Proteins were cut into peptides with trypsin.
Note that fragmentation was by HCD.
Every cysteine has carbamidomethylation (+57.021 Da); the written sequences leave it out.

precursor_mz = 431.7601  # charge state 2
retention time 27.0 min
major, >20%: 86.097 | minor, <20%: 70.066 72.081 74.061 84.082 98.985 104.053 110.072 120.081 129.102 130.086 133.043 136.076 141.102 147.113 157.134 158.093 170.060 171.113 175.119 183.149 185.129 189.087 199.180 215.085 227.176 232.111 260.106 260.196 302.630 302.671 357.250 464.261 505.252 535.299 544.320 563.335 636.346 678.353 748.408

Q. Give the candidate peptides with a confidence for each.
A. LLTAFAAR
Posterior probability: 0.99

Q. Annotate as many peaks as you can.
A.
y1 +R	175.119
y4 +FAA	464.261
y5 +A	535.299
y6 +T	636.346
b2 +LL	227.176
y1-NH3	158.093
a2	199.180
immonium T	74.061
immonium L/I	86.097
immonium F	120.081